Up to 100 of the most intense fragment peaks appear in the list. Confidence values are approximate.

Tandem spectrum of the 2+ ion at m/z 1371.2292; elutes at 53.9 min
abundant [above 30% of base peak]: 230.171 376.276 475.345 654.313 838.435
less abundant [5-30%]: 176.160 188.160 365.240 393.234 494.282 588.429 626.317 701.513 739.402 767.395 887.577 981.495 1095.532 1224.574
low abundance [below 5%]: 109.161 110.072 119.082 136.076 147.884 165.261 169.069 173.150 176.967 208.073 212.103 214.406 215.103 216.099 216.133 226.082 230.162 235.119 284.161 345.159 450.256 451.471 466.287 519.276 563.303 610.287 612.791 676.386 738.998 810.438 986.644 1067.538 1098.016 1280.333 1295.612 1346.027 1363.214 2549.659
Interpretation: [+229.1629]-YTC[+57.0215]LAE[+14.0157]NEAGSQTSVGELIVK[+229.1629]
Probability correct: 0.90
Modifications: a TMT 6/10/11-plex tag on the N-terminus, carbamidomethylation on C3, methylation on E6 and a TMT 6/10/11-plex tag on K21
Chemical formula: C113[13C]8H199N27[15N]2O40S
Calculated mass: 2740.4359 Da
Precursor mass error: +2.9 ppm
Share of listed intensity explained: 85%
Protein: Titin (Ttn, A2ASS6)
Species: Mus musculus
Neutral mass: 2740.444 Da
Order taken from the database: G10-S14, G16-E17
Identified fragments:
imm(Y) 136.076
internal-AE[+14.0157] 215.103
internal-SQ 216.099
whole tag 230.171
internal-C[+57.0215]LA 345.159
a1 365.240
y1 376.276
b1 393.234
a2 466.287
y2 475.345
b2 494.282
y3 588.429
a3 626.317
b3 654.313
y4 701.513
a4 739.402
b4 767.395
a5 810.438
b5 838.435
y6 887.577
b6 981.495
y7 986.644
a7 1067.538
b7 1095.532
b8 1224.574
b9 1295.612

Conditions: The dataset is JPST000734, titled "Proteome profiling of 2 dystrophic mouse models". The sample originates from Mus musculus. Experimental condition: strain: C57BL/6 background; material: tibialis anterior muscle; health: mixed: healthy and Duchenne muscular dystrophy models; time: 16 weeks of age; multiplexed genotypes: wild type, mdx, mdx52 (3 mice each); fraction: IEF fraction 54. Protease used: trypsin. Acquisition: HCD on Q Exactive.